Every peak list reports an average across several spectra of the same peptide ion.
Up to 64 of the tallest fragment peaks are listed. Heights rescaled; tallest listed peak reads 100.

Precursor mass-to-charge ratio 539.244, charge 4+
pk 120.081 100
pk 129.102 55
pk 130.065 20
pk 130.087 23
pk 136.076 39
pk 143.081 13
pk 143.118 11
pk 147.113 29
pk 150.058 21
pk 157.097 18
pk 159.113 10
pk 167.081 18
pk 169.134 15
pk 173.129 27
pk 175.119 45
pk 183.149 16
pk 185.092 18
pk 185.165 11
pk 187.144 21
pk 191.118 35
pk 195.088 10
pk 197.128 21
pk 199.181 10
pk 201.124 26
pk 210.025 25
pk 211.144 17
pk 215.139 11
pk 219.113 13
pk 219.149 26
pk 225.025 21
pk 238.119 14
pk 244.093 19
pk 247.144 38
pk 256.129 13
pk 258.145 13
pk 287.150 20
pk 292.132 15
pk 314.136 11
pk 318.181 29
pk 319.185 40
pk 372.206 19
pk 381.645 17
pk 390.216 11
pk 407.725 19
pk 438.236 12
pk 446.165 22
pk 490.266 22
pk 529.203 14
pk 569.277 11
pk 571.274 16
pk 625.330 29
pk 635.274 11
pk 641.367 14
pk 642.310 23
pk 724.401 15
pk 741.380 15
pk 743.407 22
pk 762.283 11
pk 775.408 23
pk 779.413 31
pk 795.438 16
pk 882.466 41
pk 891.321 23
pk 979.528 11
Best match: HGHN(deam)EADEPSATQPLMYQK
Conf.: fairly high
Mods: deamidation on N4 | Matched intensity: 23% | Bonds covered: 7 of 18 | Protein match: 2-oxoglutarate dehydrogenase E1 component (sucA, P0AFG3) | Order taken from the database: H1-G2, H3-D7, P9-Q13, P14-L15, Y17-Q18
What each peak is:
pk 120.081 100 ?
pk 129.102 55 y1-H2O
pk 130.065 20 ?
pk 130.087 23 y1-NH3
pk 136.076 39 immonium Y
pk 143.081 13 ?
pk 143.118 11 ?
pk 147.113 29 y1
pk 150.058 21 ?
pk 157.097 18 ?
pk 159.113 10 ?
pk 167.081 18 ?
pk 169.134 15 ?
pk 173.129 27 ?
pk 175.119 45 ?
pk 183.149 16 ?
pk 185.092 18 ?
pk 185.165 11 ?
pk 187.144 21 ?
pk 191.118 35 ?
pk 195.088 10 b2
pk 197.128 21 ?
pk 199.181 10 ?
pk 201.124 26 ?
pk 210.025 25 ?
pk 211.144 17 ?
pk 215.139 11 ?
pk 219.113 13 ?
pk 219.149 26 ?
pk 225.025 21 ?
pk 238.119 14 ?
pk 244.093 19 ?
pk 247.144 38 ?
pk 256.129 13 ?
pk 258.145 13 y2-NH3
pk 287.150 20 ?
pk 292.132 15 ?
pk 314.136 11 b3-H2O
pk 318.181 29 ?
pk 319.185 40 ?
pk 372.206 19 ?
pk 381.645 17 b7^2+
pk 390.216 11 ?
pk 407.725 19 ?
pk 438.236 12 y3
pk 446.165 22 b8^2+
pk 490.266 22 ?
pk 529.203 14 b10-H2O^2+
pk 569.277 11 y4
pk 571.274 16 ?
pk 625.330 29 ?
pk 635.274 11 ?
pk 641.367 14 ?
pk 642.310 23 ?
pk 724.401 15 ?
pk 741.380 15 ?
pk 743.407 22 ?
pk 762.283 11 b7
pk 775.408 23 ?
pk 779.413 31 y6
pk 795.438 16 ?
pk 882.466 41 ?
pk 891.321 23 b8
pk 979.528 11 ?

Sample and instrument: The sample comes from Escherichia coli. The fragmentation method was HCD.